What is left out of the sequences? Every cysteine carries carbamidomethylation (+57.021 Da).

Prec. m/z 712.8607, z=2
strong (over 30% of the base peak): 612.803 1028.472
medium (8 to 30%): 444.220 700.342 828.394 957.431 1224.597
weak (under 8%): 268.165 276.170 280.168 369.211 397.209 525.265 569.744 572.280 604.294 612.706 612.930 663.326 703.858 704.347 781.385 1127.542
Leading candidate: VTPVAEQQQPDGR, 99%
Molecular formula: C59H97N19O22
Calculated mass: 1423.7056 Da
Precursor error: +0.9 ppm
Intensity explained: 95%
Backbone bonds with an ion: 9 of 12
Protein match: Phosphoglucomutase/phosphomannomutase (MXAN_5717, Q1D0G8)
Position in protein: 259-271
Protein's organism: Myxococcus xanthus
Neutral mass: 1423.707 Da
Matched peaks: y4 at 444.220, y5 at 572.280, y6 at 700.342, y7 at 828.394, y8 at 957.431, y9 at 1028.472, y10 at 1127.542, y11 at 1224.597, y11 2+ at 612.803, y12 2+ at 663.326, y11-NH3 2+ at 604.294, b3-H2O at 280.168, parent-H2O 2+ at 703.858, parent-NH3 2+ at 704.347, int PVA at 268.165, int TPVA at 369.211, int PVAE at 397.209, int PVAEQ at 525.265

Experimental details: The specimen is from Myxococcus xanthus DK 1622. Sample conditions: strain: DK1622 background; material: cells. The digest was prepared with trypsin. Fragment spectra were generated by HCD and measured on Orbitrap Exploris 480.